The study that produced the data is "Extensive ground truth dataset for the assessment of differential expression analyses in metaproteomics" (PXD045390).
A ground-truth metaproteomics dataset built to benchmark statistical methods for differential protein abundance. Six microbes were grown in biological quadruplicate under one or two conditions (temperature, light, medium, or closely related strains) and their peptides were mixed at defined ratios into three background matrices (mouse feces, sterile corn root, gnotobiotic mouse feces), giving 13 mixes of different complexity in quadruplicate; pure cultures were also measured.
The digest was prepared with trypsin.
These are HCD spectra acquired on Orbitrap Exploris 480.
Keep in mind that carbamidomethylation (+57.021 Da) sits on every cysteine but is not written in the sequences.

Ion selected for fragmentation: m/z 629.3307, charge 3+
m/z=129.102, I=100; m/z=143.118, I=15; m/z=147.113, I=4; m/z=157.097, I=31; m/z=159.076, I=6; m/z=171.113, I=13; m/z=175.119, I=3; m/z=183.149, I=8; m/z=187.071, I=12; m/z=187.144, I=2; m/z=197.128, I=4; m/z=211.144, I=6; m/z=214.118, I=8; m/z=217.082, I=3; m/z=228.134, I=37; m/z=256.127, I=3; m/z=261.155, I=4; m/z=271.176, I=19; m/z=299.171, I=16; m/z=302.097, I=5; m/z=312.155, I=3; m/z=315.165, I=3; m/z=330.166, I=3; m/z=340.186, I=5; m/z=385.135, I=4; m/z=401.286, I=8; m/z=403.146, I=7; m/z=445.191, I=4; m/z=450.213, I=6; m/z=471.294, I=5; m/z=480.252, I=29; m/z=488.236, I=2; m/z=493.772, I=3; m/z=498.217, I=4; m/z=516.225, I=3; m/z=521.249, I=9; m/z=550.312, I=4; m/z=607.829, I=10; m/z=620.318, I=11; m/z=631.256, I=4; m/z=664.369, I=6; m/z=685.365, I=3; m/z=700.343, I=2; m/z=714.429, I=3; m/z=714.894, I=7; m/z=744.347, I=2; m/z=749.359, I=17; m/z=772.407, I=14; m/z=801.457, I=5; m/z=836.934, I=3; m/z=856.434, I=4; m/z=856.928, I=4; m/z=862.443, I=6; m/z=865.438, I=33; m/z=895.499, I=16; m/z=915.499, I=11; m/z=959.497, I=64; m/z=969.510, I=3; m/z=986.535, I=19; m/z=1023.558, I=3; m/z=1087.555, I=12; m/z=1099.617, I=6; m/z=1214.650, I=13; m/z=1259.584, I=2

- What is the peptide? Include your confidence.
  GVGEDTIDIANSSRPINK - fairly high, 90%

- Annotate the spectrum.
  129.102 → a2
147.113 → y1
157.097 → b2
159.076 → GE-CO internal
183.149 → PI-CO internal
187.071 → GE internal
211.144 → PI internal
214.118 → b3
217.082 → DT internal
261.155 → y2
302.097 → GED internal
312.155 → DTI-H2O internal
330.166 → DTI internal
403.146 → GEDT internal
445.191 → DTID internal
471.294 → y4
493.772 → y9++
550.312 → y10++
607.829 → y11++
664.369 → y12++
714.429 → y6
714.894 → y13++
772.407 → y14++
801.457 → y7
836.934 → y15++
856.434 → y16-H2O++
856.928 → y16-NH3++
865.438 → y16++
915.499 → y8
969.510 → y9-NH3
986.535 → y9
1099.617 → y10
1214.650 → y11
1259.584 → b13
Probably mixed in: AVGAPIEVAGM[+15.9949]AR [z=2] - b2 171.113, y1 175.119, b3 228.134, b4 299.171, y4 450.213, y5 521.249, y6 620.318, y7 749.359, y8 862.443, y9 959.497, y11 1087.555